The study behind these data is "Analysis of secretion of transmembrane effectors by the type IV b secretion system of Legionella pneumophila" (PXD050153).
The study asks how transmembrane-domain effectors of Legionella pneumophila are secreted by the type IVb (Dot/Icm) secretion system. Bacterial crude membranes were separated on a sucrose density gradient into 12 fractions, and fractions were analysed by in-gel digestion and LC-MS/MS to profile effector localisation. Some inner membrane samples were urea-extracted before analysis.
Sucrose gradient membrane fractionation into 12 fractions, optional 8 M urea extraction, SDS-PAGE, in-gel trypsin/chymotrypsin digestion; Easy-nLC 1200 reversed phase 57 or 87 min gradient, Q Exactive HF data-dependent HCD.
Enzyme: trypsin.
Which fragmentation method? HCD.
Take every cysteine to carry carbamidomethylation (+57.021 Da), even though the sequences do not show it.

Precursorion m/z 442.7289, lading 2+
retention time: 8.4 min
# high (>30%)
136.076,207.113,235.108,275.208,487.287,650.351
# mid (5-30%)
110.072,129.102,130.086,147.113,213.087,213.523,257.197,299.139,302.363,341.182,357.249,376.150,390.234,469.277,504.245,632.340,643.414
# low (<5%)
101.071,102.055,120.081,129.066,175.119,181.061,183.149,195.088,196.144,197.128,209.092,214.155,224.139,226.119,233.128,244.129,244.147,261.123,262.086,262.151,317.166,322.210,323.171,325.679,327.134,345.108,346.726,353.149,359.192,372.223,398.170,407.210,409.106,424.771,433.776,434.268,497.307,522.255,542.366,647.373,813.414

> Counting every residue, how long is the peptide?
Its length is 7 residues.

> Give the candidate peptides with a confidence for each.
AYYPDKK
Est. probability: 0.99

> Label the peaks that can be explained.
129.102 is y1-H2O, 130.086 is y1-NH3, 136.076 is imm Y, 147.113 is y1, 207.113 is a2, 213.087 is internal-PD, 233.128 is internal-YP-CO, 235.108 is b2, 244.129 is internal-DK, 244.147 is y4^2, 257.197 is y2-H2O, 261.123 is internal-YP, 275.208 is y2, 299.139 is internal-YY-CO, 317.166 is y5-NH3^2, 325.679 is y5^2, 327.134 is internal-YY, 341.182 is internal-PDK, 372.223 is y3-H2O, 376.150 is internal-YPD, 390.234 is y3, 398.170 is b3, 407.210 is y6^2, 469.277 is y4-H2O, 487.287 is y4, 504.245 is internal-YPDK, 632.340 is y5-H2O, 650.351 is y5, 813.414 is y6

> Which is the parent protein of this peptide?
Murein L,D-transpeptidase catalytic domain family protein (C3928_08540, A0A2S6F053), residues 209 to 215; the same sequence is also encoded elsewhere (other genes: 1).